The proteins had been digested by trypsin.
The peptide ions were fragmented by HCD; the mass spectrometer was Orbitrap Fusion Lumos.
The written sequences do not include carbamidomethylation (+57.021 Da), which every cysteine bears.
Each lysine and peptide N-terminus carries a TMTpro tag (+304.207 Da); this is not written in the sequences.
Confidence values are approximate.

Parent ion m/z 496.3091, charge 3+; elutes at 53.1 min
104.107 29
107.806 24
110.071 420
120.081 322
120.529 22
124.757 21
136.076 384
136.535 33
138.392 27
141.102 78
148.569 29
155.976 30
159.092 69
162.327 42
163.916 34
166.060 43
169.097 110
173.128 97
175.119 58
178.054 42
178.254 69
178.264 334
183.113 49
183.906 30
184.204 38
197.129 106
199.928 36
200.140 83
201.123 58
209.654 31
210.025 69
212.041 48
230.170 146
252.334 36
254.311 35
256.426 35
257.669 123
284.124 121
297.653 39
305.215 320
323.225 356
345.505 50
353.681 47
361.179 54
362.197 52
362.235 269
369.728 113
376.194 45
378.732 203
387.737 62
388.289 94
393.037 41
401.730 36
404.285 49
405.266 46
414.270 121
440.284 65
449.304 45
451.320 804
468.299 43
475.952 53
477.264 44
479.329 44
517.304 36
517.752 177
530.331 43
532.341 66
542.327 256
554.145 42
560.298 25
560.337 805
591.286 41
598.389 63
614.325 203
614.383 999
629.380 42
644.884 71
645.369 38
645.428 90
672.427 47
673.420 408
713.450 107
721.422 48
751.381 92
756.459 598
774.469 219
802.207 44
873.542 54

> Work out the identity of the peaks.
451.320 (y1 +K), 614.383 (y2 +Y), 713.450 (y3 +V), 362.235 (b1 +G), 560.337 (b3 +PT), 673.420 (b4 +L), 774.469 (b5 +T), 873.542 (b6 +V), 542.327 (b3-H2O), 756.459 (b5-H2O), 532.341 (a3), 645.428 (a4), 173.128 (TV-CO internal), 183.113 (TV-H2O internal), 201.123 (TV internal), 136.076 (immonium Y), 305.215 (intact tag)

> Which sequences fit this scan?
GPTLTVYK (prob. 99%)

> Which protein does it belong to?
Cullin-1 (Cul1, Q9WTX6), residues 222 to 229.

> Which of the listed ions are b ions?
b1, b3, b4, b5 and b6.

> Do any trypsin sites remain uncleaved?
Missed sites: 0.